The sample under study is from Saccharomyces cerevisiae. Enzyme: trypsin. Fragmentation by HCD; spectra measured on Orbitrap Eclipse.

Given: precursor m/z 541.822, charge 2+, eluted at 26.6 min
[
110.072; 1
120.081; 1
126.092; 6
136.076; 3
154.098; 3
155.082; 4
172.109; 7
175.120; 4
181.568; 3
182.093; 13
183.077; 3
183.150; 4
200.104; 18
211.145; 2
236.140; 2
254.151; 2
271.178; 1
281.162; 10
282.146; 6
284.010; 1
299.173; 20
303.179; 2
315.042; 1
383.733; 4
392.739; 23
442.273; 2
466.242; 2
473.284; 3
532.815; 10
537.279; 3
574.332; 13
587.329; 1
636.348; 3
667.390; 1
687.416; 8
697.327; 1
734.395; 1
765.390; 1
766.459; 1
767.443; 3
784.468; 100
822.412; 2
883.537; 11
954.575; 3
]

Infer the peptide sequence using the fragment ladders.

The neutral mass calculated from the precursor m/z 541.822 and charge 2+ is 1081.629 Da.

y ladder, starting at 19.018 for water plus a proton, read from the C-terminus:
y1 175.120: +156.102 = R
y2 303.179: +128.059 = Q
y? 473.284: +170.105 = possibly A + V, or G + L/I (order not shown)
y? 574.332: +101.048 = T
y? 687.416: +113.084 = L/I
y? 784.468: +97.052 = P
y? 883.537: +99.069 = V
y? 954.575: +71.038 = A
Step from the final y ion to the whole peptide (MH+): 128.06 = Q

b ladder (N-terminus first), start = proton (1.007):
b2 200.104: +199.097 = possibly A + Q (order not shown)
b3 299.173: +99.069 = V

These singly charged ions give only part of the sequence: QAVPLT(170.105 Da)QR. Leu and Ile weigh the same, so both are written L.

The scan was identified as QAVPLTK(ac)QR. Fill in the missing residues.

The gap of 170.105 is K(ac), calculated 170.106.
Calculated mass 1081.624 Da; observed 1081.629 Da.

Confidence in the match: 0.99
Fragment annotation: 126.092 [imm. K(ac)-17]; 172.109 [a2]; 175.120 [y1]; 182.093 [b2-18]; 183.077 [b2-17]; 183.150 [internal PL-28]; 200.104 [b2]; 211.145 [internal PL]; 271.178 [a3]; 281.162 [b3-18]; 282.146 [b3-17]; 299.173 [b3]; 303.179 [y2]; 383.733 [y6-18^2]; 392.739 [y6^2]; 442.273 [y7^2]; 473.284 [y3]; 532.815 [precursor-18^2]; 574.332 [y4]; 687.416 [y5]; 766.459 [y6-18]; 767.443 [y6-17]; 784.468 [y6]; 883.537 [y7]; 954.575 [y8]